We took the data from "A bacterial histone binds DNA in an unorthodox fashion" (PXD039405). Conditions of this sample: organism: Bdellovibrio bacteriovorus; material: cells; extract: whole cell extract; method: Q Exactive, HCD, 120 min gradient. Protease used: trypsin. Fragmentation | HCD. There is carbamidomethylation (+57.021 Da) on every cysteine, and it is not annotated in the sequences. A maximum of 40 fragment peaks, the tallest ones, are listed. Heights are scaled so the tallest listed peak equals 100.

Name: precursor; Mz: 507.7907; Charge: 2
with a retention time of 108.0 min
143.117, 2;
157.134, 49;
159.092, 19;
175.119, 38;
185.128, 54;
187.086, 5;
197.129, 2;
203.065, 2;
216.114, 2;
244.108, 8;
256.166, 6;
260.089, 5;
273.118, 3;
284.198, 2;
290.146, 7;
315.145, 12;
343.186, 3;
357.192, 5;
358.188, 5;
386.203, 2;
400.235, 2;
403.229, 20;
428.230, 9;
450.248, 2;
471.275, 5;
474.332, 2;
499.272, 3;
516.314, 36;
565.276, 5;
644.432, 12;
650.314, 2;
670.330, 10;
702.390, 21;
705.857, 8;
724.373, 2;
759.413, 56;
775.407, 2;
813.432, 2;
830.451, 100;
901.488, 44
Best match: LAAGWLIDR, probability 0.99
Modified residues: none; Molecular formula: C47H75N13O12; Monoisotopic mass: 1013.5658 Da; Explained intensity: 86%; Bond coverage: 8 of 8; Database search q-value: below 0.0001
What each peak is: y1+ 175.12 | y2+ 290.15 | y3+ 403.23 | y4+ 516.31 | y5+ 702.39 | y6+ 759.41 | y7+ 830.45 | y8+ 901.49 | b2+ 185.13 | b3+ 256.17 | y2-NH3+ 273.12 | y3-NH3+ 386.20 | y5-NH3++ 343.19 | y7-NH3+ 813.43 | a2+ 157.13 | int(GW-CO) 216.11 | int(GW) 244.11 | int(AGW) 315.15 | int(GWL) 357.19 | int(AGWL) 428.23 | Imm-W 159.09